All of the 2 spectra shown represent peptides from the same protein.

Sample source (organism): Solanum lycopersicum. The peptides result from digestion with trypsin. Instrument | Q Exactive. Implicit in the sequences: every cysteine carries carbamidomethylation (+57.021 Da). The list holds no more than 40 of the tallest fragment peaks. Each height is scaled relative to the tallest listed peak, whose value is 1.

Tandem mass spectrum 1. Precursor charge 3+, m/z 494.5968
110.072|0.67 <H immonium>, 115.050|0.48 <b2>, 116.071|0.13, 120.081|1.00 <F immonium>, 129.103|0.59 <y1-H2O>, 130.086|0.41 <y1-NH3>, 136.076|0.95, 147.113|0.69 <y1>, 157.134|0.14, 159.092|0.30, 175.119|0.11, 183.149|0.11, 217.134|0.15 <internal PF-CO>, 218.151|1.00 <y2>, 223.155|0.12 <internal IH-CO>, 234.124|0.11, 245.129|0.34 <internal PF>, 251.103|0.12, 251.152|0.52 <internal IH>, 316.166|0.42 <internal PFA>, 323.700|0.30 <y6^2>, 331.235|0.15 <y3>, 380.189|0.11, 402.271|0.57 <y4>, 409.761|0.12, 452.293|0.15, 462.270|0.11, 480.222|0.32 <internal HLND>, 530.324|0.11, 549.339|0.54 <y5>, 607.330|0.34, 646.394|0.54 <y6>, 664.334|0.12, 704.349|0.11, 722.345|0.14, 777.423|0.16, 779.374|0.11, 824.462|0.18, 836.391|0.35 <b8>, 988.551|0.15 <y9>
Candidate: GGEIHLNDPFAIAK [very strong]

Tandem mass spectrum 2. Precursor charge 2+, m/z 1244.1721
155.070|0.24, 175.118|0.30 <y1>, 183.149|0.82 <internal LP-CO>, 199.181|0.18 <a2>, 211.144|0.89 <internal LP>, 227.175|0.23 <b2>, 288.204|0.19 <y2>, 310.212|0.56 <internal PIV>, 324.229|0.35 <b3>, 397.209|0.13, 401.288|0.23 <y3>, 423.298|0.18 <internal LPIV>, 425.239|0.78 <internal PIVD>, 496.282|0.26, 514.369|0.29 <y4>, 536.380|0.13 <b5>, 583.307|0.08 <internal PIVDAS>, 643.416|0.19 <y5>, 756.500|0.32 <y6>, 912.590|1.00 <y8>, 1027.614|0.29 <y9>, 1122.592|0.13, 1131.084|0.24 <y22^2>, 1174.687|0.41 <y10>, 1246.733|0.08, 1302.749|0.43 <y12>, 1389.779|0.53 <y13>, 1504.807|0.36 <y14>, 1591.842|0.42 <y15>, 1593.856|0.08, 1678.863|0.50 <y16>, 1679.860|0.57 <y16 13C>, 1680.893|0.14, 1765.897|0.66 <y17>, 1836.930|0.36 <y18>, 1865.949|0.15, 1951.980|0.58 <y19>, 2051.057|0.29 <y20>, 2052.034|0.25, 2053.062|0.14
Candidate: LLPIVDASSSDSGAFDGVLELLLR [very strong]

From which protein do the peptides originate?
glutamate synthase (NADH) (LOC101254281, A0A3Q7FKX4).